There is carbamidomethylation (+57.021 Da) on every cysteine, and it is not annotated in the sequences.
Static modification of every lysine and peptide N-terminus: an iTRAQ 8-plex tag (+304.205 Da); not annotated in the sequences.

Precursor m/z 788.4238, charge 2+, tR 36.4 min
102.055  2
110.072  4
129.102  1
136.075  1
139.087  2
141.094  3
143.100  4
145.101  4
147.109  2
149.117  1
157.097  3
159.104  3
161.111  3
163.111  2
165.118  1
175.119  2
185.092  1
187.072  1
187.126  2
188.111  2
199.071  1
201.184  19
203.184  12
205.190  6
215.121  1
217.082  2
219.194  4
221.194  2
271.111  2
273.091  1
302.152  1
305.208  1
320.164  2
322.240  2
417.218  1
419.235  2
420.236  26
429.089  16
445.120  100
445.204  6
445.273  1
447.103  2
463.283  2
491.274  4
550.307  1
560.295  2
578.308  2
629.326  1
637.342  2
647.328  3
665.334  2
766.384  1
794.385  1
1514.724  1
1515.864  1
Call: DASSEFPSK
Reliability: very strong
Chemical formula: C55[13C]14H110N16[15N]2O23
Monoisotopic mass: 1574.8402 Da
Error: -4.5 ppm
Cleavages seen: 5 of 8
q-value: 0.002
Neutral mass: 1574.833 Da
Order not fixed by the main ion series: F6-K9
Assignments:
E immonium 102.055
whole tag 305.208
b1 420.236
a2 463.283
b2 491.274
a3 550.307
b3-H2O 560.295
b3 578.308
a4 637.342
b4-H2O 647.328
b4 665.334
a5 766.384
b5 794.385

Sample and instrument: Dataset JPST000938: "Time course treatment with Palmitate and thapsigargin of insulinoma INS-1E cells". The sample is from Rattus rattus. The sample: material: INS-1E insulinoma cells; strain: INS-1E. Peptides were produced with trypsin as the protease. The fragmentation method was HCD, and the measurements were made on LTQ Orbitrap Velos.